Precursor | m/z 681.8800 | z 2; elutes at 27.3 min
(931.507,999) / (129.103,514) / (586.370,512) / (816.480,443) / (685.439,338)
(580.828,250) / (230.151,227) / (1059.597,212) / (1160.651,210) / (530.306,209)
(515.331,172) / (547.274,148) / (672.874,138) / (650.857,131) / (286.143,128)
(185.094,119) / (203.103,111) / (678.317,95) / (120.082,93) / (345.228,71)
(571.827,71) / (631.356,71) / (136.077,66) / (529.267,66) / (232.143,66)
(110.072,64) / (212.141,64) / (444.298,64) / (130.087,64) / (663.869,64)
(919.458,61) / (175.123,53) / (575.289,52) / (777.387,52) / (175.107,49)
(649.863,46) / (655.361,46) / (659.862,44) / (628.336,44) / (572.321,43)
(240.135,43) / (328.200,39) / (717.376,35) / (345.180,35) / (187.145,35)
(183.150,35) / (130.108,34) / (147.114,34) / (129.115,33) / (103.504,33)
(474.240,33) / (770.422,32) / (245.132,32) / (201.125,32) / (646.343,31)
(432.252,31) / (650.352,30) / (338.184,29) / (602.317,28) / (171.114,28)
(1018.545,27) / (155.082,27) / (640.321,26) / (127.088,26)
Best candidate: TTTKDMVAAVLGR
Chance of being right: 99%
Chemical formula: C57H103N17O19S | Monoisotopic mass: 1361.7337 Da | Precursor error: +8.6 ppm | Matched intensity: 75% | Bonds covered: 12 of 12 | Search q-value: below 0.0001 | Protein: UDP-N-acetylmuramoyl-tripeptide--D-alanyl-D-alanine ligase (murF, A0A8S0WHS8) | Measured neutral mass: 1361.745 Da | Residues the ladder does not order: none
Peak labels: imm(R) = 129.115; VA internal = 171.114; a(2) = 175.107; y(1) = 175.123; b(2)-H2O = 185.094; b(2) = 203.103; TK-H2O internal = 212.141; TK internal = 230.151; y(2) = 232.143; b(3)-H2O = 286.143; y(3)-NH3 = 328.200; TKD internal = 345.180; y(3) = 345.228; b(4) = 432.252; y(4) = 444.298; KDMV internal = 474.240; y(5) = 515.331; b(5)-H2O = 529.267; y(10)(2+) = 530.306; b(5) = 547.274; y(11)-H2O(2+) = 571.827; y(11)-NH3(2+) = 572.321; y(11)(2+) = 580.828; y(6) = 586.370; y(12)(2+) = 631.356; precursor-H2O(2+) = 672.874; b(6) = 678.317; y(7) = 685.439; b(7) = 777.387; y(8) = 816.480; b(9) = 919.458; y(9) = 931.507; b(10) = 1018.545; y(10) = 1059.597; y(11) = 1160.651

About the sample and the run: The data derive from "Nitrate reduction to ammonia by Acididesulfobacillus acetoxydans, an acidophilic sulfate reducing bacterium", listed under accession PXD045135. Biological source: Acididesulfobacillus acetoxydans. The digestion used trypsin. These are HCD spectra acquired on Orbitrap Exploris 480.